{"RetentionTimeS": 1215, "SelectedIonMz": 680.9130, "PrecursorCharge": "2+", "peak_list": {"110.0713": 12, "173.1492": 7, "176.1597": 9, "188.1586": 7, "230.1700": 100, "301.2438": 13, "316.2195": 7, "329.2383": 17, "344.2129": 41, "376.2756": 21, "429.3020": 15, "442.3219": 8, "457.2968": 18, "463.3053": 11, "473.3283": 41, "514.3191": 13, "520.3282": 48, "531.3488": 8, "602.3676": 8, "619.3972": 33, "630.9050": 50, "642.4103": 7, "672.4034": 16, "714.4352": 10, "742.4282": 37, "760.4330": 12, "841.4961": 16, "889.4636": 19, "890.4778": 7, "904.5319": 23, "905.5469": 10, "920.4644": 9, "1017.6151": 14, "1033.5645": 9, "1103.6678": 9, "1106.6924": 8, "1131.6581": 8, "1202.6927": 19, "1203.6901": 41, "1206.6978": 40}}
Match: (+229.16)-NLGK(+100.02)VGSK(+229.16) [highly likely, 90%]
Mods: a TMT 6/10/11-plex tag on the N-terminus, succinylation on K4 and a TMT 6/10/11-plex tag on K8; Chemical formula: C54[13C]8H107N13[15N]2O18; Precursor mass error: -1.0 ppm; Intensity explained: 54%; Protein: Albumin (ALB, P02768); Residues: 453-460; Taxon: Homo sapiens; Neutral mass: 1359.811 Da; Residues the ladder does not order: none
Fragment matches: 230.1700 [tag ion] | 520.3282 [y3] | 344.2129 [b1] | 742.4282 [b4] | 619.3972 [y4] | 904.5319 [y6] | 376.2756 [y1] | 457.2968 [b2] | 841.4961 [b5] | 672.4034 [precursor-NH3²⁺] | 429.3020 [a2] | 1017.6151 [y7] | 514.3191 [b3] | 463.3053 [y2] | 714.4352 [a4] | 602.3676 [y4-NH3] | 316.2195 [a1]

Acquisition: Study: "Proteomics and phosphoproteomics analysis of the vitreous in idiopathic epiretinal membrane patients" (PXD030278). Sampled organism(s): Homo sapiens. Sample conditions: material: vitreous humor. Enzymatic digestion was performed using trypsin. MS2 spectra: HCD, acquired on Orbitrap Exploris 480.